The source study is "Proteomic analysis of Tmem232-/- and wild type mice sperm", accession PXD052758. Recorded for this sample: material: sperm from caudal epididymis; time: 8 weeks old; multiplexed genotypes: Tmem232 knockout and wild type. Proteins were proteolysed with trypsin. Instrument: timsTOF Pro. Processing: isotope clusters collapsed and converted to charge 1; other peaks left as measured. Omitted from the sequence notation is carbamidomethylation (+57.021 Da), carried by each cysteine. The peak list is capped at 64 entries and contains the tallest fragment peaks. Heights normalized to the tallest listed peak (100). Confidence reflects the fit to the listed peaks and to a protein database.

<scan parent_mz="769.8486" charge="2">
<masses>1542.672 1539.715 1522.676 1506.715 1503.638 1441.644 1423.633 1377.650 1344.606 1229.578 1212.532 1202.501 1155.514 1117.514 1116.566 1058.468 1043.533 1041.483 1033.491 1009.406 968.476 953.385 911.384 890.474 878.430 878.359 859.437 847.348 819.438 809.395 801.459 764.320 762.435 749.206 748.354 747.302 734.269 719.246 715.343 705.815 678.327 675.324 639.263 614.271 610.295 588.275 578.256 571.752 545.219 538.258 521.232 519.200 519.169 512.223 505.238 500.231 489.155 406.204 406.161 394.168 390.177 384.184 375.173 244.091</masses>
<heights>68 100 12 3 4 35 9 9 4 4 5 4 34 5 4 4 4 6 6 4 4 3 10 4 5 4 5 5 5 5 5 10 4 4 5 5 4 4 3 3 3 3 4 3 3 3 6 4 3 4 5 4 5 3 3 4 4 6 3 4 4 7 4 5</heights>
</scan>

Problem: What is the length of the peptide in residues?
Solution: Residue count: 13.

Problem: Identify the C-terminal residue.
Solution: Lysine (K).

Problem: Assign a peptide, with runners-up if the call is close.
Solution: {"PASQPFFNEDQMK": "99%"}

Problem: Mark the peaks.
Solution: 1441.644 is y12; 1155.514 is y9; 764.320 is y6; 911.384 is y7; 1423.633 is y12-H2O; 384.184 is b4; 578.256 is y9++; 406.204 is y3; 747.302 is y6-NH3; 521.232 is y4; 1058.468 is y8; 610.295 is b6-H2O

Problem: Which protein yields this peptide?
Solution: Mucin-2 (Muc5b, E9Q5I3), residues 1207 to 1219.

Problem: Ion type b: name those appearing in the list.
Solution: b4.